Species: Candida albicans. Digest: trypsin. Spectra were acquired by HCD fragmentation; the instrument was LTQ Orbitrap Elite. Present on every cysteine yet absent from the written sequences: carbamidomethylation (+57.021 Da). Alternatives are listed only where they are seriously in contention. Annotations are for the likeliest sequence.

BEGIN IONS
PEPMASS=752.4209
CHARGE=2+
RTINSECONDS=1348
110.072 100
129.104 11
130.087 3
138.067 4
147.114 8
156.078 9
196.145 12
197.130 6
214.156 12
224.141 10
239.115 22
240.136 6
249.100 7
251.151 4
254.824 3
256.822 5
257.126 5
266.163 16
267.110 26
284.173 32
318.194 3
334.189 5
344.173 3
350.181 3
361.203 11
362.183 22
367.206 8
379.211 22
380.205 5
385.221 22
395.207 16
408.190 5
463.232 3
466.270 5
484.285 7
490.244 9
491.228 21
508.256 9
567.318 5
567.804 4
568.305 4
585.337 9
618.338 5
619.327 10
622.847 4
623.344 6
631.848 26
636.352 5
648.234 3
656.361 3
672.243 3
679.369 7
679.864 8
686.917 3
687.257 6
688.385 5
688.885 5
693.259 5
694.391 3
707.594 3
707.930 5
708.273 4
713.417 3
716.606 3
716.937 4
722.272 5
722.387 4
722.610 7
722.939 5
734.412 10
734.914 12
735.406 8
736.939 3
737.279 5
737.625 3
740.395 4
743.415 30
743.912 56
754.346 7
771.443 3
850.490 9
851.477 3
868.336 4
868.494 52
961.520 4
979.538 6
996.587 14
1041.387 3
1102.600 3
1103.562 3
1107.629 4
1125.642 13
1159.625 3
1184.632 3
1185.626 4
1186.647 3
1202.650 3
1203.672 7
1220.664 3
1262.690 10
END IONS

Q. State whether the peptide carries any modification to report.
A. No, there is none to report.

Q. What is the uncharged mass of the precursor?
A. In daltons, 1502.827, from (m/z − 1.00728) × 2.

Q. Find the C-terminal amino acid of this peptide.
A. K = lysine.

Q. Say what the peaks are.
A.
* 147.114 = y1 +K
* 284.173 = y2 +H
* 385.221 = y3 +T
* 484.285 = y4 +V
* 585.337 = y5 +T
* 771.443 = y7 +SV
* 868.494 = y8 +P
* 996.587 = y9 +K
* 1125.642 = y10 +E
* 1262.690 = y11 +H
* 631.848 = y11^2
* 688.385 = y12^2 +L
* 379.211 = b3 +QLH
* 508.256 = b4 +E
* 636.352 = b5 +K
* 367.206 = b6^2 +P
* 1220.664 = b11
* 679.369 = b12^2 +H
* 129.104 = y1-H2O
* 130.087 = y1-NH3
* 266.163 = y2-H2O
* 568.305 = y5-NH3
* 334.189 = y6-NH3^2
* 850.490 = y8-H2O
* 851.477 = y8-NH3
* 1107.629 = y10-H2O
* 622.847 = y11-H2O^2
* 623.344 = y11-NH3^2
* 224.141 = b2-H2O
* 361.203 = b3-H2O
* 362.183 = b3-NH3
* 490.244 = b4-H2O
* 491.228 = b4-NH3
* 618.338 = b5-H2O
* 619.327 = b5-NH3
* 1102.600 = b10-NH3
* 1202.650 = b11-H2O
* 214.156 = a2
* 743.415 = p-H2O^2
* 743.912 = p-NH3^2
* 239.115 = int(TH)
* 249.100 = int(HE-H2O)
* 251.151 = int(LH)
* 267.110 = int(HE)
* 395.207 = int(HEK)
* 110.072 = imm H
* 688.885 = y12^2 isotope

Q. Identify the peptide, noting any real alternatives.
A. QLHEKPSVTVTHK
Conf.: 99%

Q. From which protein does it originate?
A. homoisocitrate dehydrogenase (LYS12, Q5A9D9), residues 199 to 211.

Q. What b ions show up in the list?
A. b3, b4, b5, b6, b11 and b12.

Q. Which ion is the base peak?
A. At m/z 110.072 the ion is imm H, which denotes the immonium ion of histidine.